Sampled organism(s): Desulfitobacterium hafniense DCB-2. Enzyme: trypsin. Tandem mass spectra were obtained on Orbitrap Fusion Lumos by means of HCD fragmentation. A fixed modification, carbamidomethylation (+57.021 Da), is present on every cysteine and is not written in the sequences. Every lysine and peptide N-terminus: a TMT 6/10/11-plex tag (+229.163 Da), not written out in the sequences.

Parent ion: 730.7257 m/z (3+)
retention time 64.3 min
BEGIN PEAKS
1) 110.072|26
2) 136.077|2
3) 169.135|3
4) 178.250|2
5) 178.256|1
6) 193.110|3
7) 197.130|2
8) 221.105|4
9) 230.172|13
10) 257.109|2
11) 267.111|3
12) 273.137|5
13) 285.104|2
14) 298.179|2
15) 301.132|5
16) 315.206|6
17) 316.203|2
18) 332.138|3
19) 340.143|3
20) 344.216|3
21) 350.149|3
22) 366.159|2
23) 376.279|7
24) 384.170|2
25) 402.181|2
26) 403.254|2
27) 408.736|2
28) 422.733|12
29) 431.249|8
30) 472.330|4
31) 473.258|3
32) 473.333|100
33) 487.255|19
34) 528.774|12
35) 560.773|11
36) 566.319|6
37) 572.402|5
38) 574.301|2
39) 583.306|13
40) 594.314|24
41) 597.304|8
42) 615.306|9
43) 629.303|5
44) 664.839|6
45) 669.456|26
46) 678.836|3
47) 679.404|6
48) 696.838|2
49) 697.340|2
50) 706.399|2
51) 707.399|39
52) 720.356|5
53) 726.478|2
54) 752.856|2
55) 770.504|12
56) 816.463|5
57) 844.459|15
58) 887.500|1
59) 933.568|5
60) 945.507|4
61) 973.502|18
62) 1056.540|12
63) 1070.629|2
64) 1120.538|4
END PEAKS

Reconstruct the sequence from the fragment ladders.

Precursor neutral mass is 2189.155 Da (m/z 730.7257, charge state 3+).

Reading from the C-terminal end, the y series starts at water plus a proton (19.018):
y1 376.279: +357.261 = K(+229.16)
y2 473.333: +97.054 = P
y3 572.402: +99.069 = V
y4 669.456: +97.054 = P
y5 770.504: +101.048 = T
y6 933.568: +163.064 = Y
y7 1070.629: +137.061 = H
MH+ minus the last y ion: 1119.53 = a gap, left open

Start at 1.007 (a proton) and follow the b series from the N-terminus:
b1 344.216: +343.209 = N with the terminal +229.16
b2 431.249: +87.033 = S
b3 594.314: +163.065 = Y
b4 707.399: +113.085 = L/I
b5 844.459: +137.060 = H
b6 973.502: +129.043 = E
b7 1120.538: +147.036 = M(+15.99)

The matched peptide is NSYIHEM(ox)HYTPVPK, calculated mass 2189.135 Da. The masses do not tell L from I, so that choice is not read from the ladders.

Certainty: near certain, 99%
Ion assignments:
mz,ion
110.072,imm H
136.077,imm Y
169.135,internal PV-CO
197.130,internal PV
230.172,whole tag
257.109,internal M(ox)H-CO
267.111,internal HE
273.137,internal HY-CO
285.104,internal M(ox)H
298.179,internal TPV
301.132,internal HY
344.216,b_1
376.279,y_1
384.170,internal HYT-H2O
402.181,internal HYT
403.254,a_2
422.733,b_5++
431.249,b_2
473.333,y_2
487.255,b_6++
560.773,b_7++
566.319,a_3
572.402,y_3
594.314,b_3
629.303,b_8++
669.456,y_4
679.404,a_4
707.399,b_4
770.504,y_5
816.463,a_5
844.459,b_5
933.568,y_6
945.507,a_6
973.502,b_6
1056.540,b_7-CH4SO
1070.629,y_7
1120.538,b_7